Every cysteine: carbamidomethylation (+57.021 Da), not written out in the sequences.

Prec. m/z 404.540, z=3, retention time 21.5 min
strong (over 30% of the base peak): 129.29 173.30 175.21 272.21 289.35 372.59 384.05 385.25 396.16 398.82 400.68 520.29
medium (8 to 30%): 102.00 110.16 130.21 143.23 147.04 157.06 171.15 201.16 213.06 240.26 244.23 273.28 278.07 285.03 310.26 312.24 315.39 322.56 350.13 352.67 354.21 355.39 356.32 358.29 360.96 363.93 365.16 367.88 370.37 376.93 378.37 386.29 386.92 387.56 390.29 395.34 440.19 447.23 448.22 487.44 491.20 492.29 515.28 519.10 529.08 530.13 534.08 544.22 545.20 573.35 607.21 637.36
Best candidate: RQVMEQQHR - 0.98
Molecular formula: C48H82N20O15S; Theoretical neutral mass: 1210.5989 Da; Intensity explained: 25%; Bond coverage: 6 of 8; Taxon: Mus musculus
Assignments:
- a1+, 129.29
- parent-H2O+++, 398.82
- b3+, 384.05
- y1+, 175.21
- imm H, 110.16
- b2++, 143.23
- b2+ or y4++, 285.03
- b4+, 515.28
- y2+, 312.24
- a3+, 356.32
- y3+, 440.19
- b6++, 386.92

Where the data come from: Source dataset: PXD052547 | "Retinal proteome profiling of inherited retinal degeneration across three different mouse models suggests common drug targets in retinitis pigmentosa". Sample: Mus musculus. The study profiles the retinal proteome of three inherited retinal degeneration mouse models (rd10, RhoP23H/WT and Rpe65 knockout) against age- and sex-matched wild-type mice to find shared disease pathways and drug targets in retinitis pigmentosa. Cohorts were raised at two institutions and measured in three facilities with data-dependent or data-independent acquisition. The runs here are P23H heterozygous retinas from one data-dependent acquisition cohort. The sample: material: retina; genotype: RhoP23H/WT heterozygous; health: retinitis pigmentosa model (autosomal dominant). The protein sample was treated with trypsin for digestion. Spectra were recorded on Orbitrap Fusion Lumos using HCD fragmentation. Expect fragment mass errors of up to 0.5 m/z.